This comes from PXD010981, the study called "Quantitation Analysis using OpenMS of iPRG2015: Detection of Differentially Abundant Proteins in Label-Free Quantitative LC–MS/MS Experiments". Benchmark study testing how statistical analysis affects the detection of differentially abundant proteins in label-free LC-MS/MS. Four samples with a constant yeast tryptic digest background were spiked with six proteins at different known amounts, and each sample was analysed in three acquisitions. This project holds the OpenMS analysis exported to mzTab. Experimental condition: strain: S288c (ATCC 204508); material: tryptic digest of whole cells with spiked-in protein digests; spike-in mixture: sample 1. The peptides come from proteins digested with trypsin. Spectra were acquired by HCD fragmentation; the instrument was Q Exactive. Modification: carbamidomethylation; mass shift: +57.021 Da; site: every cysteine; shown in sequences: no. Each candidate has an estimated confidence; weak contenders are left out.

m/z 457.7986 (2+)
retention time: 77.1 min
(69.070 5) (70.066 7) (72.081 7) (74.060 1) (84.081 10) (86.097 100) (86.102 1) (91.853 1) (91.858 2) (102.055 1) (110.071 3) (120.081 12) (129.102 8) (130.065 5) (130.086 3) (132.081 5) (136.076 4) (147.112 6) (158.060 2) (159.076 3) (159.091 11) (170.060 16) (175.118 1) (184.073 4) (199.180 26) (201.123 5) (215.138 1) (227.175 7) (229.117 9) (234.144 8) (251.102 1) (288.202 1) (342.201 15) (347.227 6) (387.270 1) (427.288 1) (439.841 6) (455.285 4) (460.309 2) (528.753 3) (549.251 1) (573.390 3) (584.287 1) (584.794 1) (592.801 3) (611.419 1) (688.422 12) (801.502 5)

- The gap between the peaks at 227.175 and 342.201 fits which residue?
  Gap: 115.026 | Match: aspartate (D) | Residue mass: 115.027

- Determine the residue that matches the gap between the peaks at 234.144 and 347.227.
  A gap of 113.083 fits leucine or isoleucine (L/I), residue mass 113.084.

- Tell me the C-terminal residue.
  K (lysine).

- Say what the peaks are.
  y1 +K: 147.112
y2 +S: 234.144
y3 +I: 347.227
y4 +I: 460.309
y5 +L: 573.390
y6 +D: 688.422
y7 +L: 801.502
b2 +IL: 227.175
b3 +D: 342.201
b4 +L: 455.285
y1-H2O: 129.102
y1-NH3: 130.086
a2: 199.180
a4: 427.288
internal IS: 201.123
internal LD: 229.117
imm. K-NH3: 84.081
imm. L/I: 86.097

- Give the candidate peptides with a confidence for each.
  1. ILDLIISK - 99%

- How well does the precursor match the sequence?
  The m/z calculates to 457.7997, so the error is -2.4 ppm.